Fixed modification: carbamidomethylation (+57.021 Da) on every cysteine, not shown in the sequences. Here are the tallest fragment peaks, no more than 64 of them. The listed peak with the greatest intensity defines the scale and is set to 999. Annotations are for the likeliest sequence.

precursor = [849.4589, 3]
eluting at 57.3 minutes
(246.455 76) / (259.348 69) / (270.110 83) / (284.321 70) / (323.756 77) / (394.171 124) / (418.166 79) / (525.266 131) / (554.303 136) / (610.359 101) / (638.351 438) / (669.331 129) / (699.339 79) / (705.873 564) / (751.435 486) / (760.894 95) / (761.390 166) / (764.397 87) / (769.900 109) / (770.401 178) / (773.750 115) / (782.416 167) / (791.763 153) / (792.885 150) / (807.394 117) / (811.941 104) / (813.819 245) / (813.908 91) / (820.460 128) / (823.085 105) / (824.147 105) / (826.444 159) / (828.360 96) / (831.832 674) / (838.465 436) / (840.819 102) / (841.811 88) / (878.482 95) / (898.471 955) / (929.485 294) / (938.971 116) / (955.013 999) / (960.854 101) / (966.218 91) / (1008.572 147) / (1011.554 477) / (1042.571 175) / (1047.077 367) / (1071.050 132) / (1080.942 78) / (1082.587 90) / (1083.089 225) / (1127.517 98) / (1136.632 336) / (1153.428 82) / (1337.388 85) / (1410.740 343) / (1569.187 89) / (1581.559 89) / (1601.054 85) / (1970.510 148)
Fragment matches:
955.013 → y17++
898.471 → y16++
705.873 → y12++
751.435 → b8
1011.554 → y18++
638.351 → b7
838.465 → b9
1047.077 → y19++
1410.740 → y12
1136.632 → b12
929.485 → y7
1083.089 → y20++ 13C
770.401 → y13++ 13C
1042.571 → y8
782.416 → y6
761.390 → y13-NH3++
826.444 → y14++
1008.572 → b11
554.303 → y4
525.266 → b6
669.331 → y5
820.460 → b9-H2O
769.900 → y13++
610.359 → a7
760.894 → y13-H2O++
1082.587 → y20++
270.110 → b3
Assignment: PGDLAAILSGLQPGDVLFIDEIHR
Chance of being right: 99%
Precursor error: +0.3 ppm | Backbone bonds with an ion: 15 of 23 | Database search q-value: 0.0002 | Organism: Staphylococcus aureus | Measured neutral mass: 2545.355 Da

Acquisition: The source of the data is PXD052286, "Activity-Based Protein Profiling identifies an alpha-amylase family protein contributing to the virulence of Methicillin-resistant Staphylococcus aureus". The sample was prepared from Staphylococcus aureus. Sample conditions: strain: USA300 JE2; material: cells; medium: tryptic soy agar with 100 mM MgCl2; time: 24 h growth; extract: streptavidin enrichment of probe-labelled proteins. Protease for the digest: trypsin. Instrument: LTQ Orbitrap; fragmentation: CID.